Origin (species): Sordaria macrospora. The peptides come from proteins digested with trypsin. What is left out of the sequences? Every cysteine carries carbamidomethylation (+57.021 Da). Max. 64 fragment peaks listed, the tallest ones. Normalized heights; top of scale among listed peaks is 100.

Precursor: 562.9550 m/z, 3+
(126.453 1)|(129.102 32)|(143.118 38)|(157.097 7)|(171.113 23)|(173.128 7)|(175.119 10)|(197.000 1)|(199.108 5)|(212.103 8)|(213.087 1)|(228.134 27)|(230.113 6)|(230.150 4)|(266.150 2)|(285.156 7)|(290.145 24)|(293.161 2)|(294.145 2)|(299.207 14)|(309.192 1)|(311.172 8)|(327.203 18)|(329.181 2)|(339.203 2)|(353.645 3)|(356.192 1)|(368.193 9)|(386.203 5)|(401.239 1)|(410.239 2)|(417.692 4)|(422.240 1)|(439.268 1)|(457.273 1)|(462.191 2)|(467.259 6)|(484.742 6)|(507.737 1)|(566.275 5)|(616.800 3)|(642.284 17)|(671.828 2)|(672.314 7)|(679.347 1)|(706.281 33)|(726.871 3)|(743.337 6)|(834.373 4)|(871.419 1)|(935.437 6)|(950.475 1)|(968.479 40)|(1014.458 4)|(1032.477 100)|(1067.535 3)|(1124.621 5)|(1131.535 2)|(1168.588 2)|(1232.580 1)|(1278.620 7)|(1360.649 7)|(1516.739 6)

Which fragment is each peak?
- y1 +R, 175.12
- y2 +D, 290.15
- y4 +GD, 462.19
- y6 +PM(ox), 706.28
- y6++, 353.65
- y7 +K, 834.37
- y7++, 417.69
- y9 +PT, 1032.48
- y10 +V, 1131.54
- y10++, 566.28
- y11++ +T, 616.80
- y12 +Q, 1360.65
- y14 +GV, 1516.74
- b2 +AV, 171.11
- b3 +G, 228.13
- b4 +V, 327.20
- y6-CH4SO, 642.28
- y8-CH4SO, 871.42
- y9-CH4SO, 968.48
- y9-H2O, 1014.46
- y9-H2O++, 507.74
- y11-CH4SO, 1168.59
- y12-H2O++, 671.83
- y12-NH3++, 672.31
- b4-H2O, 309.19
- a2, 143.12
- a4, 299.21
- int(VG-CO), 129.10
- int(VG), 157.10
- int(PT), 199.11
- int(QT-H2O), 212.10
- int(QT), 230.11
- int(TK), 230.15
- int(GVQ), 285.16
- int(VQT-H2O), 311.17
- int(VQT), 329.18
- int(GVQT), 386.20

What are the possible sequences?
{"AVGVQTVPTKPM(ox)GDDR": "99%"}

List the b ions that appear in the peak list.
b2, b3 and b4.